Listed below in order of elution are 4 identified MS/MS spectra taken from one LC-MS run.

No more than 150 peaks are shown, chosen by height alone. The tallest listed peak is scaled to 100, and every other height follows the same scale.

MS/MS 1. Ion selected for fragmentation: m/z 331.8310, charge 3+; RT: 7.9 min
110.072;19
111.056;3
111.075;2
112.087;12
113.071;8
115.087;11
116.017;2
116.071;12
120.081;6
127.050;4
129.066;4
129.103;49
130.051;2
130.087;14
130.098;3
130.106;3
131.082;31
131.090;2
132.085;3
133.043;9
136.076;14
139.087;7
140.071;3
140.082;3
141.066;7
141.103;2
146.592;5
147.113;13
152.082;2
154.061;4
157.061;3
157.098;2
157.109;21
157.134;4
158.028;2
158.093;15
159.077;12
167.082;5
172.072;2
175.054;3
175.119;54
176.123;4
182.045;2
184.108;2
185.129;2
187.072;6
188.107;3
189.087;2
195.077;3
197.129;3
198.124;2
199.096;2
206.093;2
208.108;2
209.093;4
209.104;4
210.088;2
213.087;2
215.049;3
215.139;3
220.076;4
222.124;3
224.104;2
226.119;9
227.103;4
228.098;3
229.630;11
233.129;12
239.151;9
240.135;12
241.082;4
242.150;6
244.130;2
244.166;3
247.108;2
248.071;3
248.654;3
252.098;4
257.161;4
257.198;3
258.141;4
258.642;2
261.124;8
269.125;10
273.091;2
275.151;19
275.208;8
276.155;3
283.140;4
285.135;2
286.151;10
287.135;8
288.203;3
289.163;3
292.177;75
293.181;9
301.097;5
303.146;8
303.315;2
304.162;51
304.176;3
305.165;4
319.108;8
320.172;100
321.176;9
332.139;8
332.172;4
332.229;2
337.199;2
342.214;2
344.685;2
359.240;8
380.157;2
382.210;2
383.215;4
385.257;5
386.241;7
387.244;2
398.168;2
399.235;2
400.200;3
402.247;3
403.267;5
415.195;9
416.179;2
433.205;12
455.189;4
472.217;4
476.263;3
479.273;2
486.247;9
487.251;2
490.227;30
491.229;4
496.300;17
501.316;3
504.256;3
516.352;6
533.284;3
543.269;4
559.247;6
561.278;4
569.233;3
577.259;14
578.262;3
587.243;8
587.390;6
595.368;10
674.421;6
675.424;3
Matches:
- RYPSGEER [very strong]
Bonds covered: 6 of 7
Interpreted peaks:
y1	175.119
y2	304.162
y3	433.205
y4	490.227
y5	577.259
b2	320.172
b4	504.256
b5	561.278
y1-H2O	157.109
y1-NH3	158.093
y2-H2O	286.151
y2-NH3	287.135
y3-H2O	415.195
y3-NH3	416.179
y4-H2O	472.217
y5-H2O	559.247
b2-NH3	303.146
b3-NH3	400.200
b4-H2O	486.247
b5-H2O	543.269
a2	292.177
a4	476.263
a5	533.284
int. GE-CO	159.077
int. GE	187.072
int. YP-CO	233.129
int. YP	261.124
imm(R-NH3)	112.087
imm(Y)	136.076
y1 M+1	176.123
a2 M+1	293.181
y2 M+1	305.165
b2 M+1	321.176
b4-H2O M+1	487.251
y4 M+1	491.229
y5 M+1	578.262

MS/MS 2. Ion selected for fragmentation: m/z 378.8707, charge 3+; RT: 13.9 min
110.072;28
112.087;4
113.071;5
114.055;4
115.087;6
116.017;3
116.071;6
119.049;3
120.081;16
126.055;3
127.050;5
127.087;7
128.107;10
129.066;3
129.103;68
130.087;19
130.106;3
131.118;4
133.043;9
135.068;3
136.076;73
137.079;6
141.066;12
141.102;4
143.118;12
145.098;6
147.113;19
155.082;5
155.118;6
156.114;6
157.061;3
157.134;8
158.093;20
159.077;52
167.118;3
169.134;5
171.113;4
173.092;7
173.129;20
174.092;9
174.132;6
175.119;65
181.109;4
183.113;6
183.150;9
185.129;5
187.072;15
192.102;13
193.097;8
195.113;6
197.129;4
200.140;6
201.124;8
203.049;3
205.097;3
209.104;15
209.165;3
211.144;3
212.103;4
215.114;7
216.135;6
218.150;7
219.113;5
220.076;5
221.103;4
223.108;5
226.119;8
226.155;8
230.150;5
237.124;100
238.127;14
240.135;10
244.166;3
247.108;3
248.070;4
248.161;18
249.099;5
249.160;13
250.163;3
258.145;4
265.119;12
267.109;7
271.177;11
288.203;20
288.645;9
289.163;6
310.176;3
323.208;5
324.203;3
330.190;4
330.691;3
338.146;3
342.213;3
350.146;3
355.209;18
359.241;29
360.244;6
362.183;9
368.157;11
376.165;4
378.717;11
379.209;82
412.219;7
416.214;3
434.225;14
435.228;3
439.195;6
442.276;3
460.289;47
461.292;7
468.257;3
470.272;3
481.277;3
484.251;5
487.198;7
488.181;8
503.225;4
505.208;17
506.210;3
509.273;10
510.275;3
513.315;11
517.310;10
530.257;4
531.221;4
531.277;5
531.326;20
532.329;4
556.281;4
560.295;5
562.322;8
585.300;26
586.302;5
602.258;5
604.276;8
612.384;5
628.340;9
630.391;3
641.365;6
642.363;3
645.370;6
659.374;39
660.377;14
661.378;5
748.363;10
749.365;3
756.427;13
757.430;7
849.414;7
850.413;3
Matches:
- C[+57.0215]SKEVATAIR [very strong]
Bonds covered: 8 of 9
Interpreted peaks:
y1	175.119
y2	288.203
y3	359.241
y4	460.289
y5	531.326
y6	630.391
b2	248.070
b3	376.165
b4	505.208
b5	604.276
y1-NH3	158.093
y2-NH3	271.177
y3-NH3	342.213
y4-H2O	442.276
y5-H2O	513.315
y6-H2O	612.384
b4-H2O	487.198
b4-NH3	488.181
a1	133.043
a2	220.076
imm(R-NH3)	112.087
y3 M+1	360.244
y4 M+1	461.292
b4 M+1	506.210
y5 M+1	532.329
Further peaks fit a co-eluting peptide: DAVTYTEHAK [z=3] - y1 147.113, b2 187.072, y2 218.150, y3 355.209, y4 484.251, y5 585.300, y6 748.363, y7 849.414

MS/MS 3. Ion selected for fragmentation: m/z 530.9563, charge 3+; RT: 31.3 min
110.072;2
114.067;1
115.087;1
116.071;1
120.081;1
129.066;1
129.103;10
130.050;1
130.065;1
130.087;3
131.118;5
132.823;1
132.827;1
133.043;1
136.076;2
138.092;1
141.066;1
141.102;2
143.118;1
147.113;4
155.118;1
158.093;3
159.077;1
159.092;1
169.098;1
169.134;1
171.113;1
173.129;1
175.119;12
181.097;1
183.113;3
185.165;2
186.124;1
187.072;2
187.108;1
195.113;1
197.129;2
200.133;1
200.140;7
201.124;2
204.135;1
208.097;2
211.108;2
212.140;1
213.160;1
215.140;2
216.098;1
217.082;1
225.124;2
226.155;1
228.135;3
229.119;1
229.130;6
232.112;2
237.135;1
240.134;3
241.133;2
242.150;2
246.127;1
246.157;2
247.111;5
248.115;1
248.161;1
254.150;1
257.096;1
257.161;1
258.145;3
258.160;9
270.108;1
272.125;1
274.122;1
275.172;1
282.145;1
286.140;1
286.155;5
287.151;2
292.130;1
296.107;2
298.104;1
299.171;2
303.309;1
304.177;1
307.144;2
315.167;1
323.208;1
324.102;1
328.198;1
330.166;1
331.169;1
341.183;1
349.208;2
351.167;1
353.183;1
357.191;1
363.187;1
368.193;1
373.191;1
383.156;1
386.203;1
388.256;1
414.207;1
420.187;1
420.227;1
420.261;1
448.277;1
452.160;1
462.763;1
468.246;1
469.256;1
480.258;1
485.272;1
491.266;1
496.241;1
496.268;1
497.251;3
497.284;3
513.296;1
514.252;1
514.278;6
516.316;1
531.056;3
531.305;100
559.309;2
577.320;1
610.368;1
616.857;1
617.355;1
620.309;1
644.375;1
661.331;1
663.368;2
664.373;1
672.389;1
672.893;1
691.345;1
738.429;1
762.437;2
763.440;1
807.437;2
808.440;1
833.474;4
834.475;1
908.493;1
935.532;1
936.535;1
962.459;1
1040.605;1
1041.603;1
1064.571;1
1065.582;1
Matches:
- LQGEVEKYQQLQK [strong]
Bonds covered: 10 of 12
Interpreted peaks:
y1	147.113
y2	275.172
y2++	138.092
y3	388.256
y4	516.316
y5	644.375
y6	807.437
y7	935.532
y8	1064.571
b2	242.150
b3	299.171
y1-H2O	129.103
y1-NH3	130.087
y2-H2O	257.161
y2-NH3	258.145
b2-NH3	225.124
b3-NH3	282.145
imm(Y)	136.076
y6 M+1	808.440
y7 M+1	936.535
y8 M+1	1065.582

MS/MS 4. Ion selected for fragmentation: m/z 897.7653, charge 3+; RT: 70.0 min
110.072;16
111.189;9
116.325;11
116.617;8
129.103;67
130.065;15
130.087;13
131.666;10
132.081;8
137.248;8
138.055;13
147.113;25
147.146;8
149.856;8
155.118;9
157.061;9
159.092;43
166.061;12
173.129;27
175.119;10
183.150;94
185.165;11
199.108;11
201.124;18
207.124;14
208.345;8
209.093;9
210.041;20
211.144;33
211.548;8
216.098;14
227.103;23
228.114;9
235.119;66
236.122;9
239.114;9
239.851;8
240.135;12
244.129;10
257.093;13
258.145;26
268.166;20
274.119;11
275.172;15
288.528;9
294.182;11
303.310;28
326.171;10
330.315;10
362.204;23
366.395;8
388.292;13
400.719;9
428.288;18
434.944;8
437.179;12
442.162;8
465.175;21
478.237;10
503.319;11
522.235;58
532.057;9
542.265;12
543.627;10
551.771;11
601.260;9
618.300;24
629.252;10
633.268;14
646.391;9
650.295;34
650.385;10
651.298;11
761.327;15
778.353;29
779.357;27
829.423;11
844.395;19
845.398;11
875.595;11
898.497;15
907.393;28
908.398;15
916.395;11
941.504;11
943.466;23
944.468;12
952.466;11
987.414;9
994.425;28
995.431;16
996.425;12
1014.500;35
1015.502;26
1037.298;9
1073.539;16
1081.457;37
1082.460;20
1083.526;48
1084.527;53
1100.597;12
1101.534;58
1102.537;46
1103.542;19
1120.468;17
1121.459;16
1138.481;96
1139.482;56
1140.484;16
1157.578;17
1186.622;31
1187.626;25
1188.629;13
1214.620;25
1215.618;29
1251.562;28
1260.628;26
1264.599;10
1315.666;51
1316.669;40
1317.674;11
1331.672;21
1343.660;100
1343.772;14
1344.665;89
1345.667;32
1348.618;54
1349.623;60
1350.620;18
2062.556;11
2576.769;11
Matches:
- WSSTRPEVASIEPLGSSEQQC[+57.0215]SQK [very strong]
Bonds covered: 19 of 23
Interpreted peaks:
y1	147.113
y2	275.172
y3	362.204
y4	522.235
y5	650.295
y6	778.353
y7	907.393
y8	994.425
y9	1081.457
y10	1138.481
y11	1251.562
y12	1348.618
b2	274.119
b5	618.300
b7	844.395
b8	943.466
b9	1014.500
b10	1101.534
b11	1214.620
b12	1343.660
y1-H2O	129.103
y1-NH3	130.087
y2-NH3	258.145
y5-NH3	633.268
y6-NH3	761.327
y10-H2O	1120.468
b10-H2O	1083.526
b10-H2O++	542.265
a10	1073.539
a11	1186.622
a12	1315.666
int. SI-CO	173.129
int. PL-CO	183.150
int. PE-CO	199.108
int. SI	201.124
int. PE-H2O	209.093
int. PL	211.144
int. SQ	216.098
int. PE	227.103
int. PLG	268.166
int. PEV	326.171
imm(W)	159.092
y5 M+1	651.298
y6 M+1	779.357
b7 M+1	845.398
y7 M+1	908.398
b8 M+1	944.468
y8 M+1	995.431
b9 M+1	1015.502
y9 M+1	1082.460
b10-H2O M+1	1084.527
b10 M+1	1102.537
b10 M+2	1103.542
y10 M+1	1139.482
y10 M+2	1140.484
a11 M+1	1187.626
a11 M+2	1188.629
b11 M+1	1215.618
a12 M+1	1316.669
a12 M+2	1317.674
b12 M+1	1344.665
b12 M+2	1345.667
y12 M+1	1349.623
y12 M+2	1350.620

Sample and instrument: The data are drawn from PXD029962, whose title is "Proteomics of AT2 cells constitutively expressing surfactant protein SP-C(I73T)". The origin of the sample is Mus musculus. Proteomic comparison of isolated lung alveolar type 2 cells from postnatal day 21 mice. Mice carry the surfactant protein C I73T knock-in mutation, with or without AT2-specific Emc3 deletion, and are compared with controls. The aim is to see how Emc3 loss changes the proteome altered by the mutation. Peptides were produced with trypsin as the protease. Run on Q Exactive HF, fragmented with HCD.